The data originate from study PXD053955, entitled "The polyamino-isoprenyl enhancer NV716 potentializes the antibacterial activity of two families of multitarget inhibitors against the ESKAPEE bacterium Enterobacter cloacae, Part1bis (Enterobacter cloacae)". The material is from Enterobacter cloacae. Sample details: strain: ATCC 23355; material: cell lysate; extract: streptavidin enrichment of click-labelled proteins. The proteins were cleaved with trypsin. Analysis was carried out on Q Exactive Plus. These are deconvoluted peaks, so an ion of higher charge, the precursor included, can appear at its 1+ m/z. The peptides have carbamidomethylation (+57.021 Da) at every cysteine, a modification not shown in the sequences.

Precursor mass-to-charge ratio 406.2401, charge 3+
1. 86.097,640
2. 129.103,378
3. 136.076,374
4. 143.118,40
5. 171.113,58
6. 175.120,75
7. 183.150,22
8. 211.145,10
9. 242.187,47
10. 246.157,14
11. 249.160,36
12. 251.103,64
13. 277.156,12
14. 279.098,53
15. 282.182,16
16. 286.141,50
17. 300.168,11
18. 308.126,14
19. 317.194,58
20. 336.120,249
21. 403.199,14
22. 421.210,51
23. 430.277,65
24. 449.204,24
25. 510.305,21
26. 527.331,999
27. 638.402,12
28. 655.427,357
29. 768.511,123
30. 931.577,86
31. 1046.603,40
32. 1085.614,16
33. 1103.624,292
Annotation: 175.120 y1, 246.157 y2, 317.194 y3, 430.277 y4, 527.331 y5, 655.427 y6, 768.511 y7, 931.577 y8, 1046.603 y9, 1103.624 y10, 171.113 b2, 286.141 b3, 449.204 b4, 300.168 y3-NH3, 510.305 y5-NH3, 638.402 y6-NH3, 1085.614 y10-H2O, 143.118 a2, 421.210 a4, 183.150 int(PL-CO), 211.145 int(PL), 242.187 int(LK), 249.160 int(YL-CO), 251.103 int(DY-CO), 277.156 int(YL), 279.098 int(DY), 282.182 int(PLA), 336.120 int(GDY), 86.097 imm(L/I), 136.076 imm(Y)
Candidate peptides:
- LGDYLKPLAAR (prob. 99%)
Modifications: none
Elemental formula: C56H93N15O15
Mass error: +0.7 ppm
Explained intensity: 91%
Cleavages seen: 10 of 10
Species: Enterobacter cloacae
Observed mass: 1215.698 Da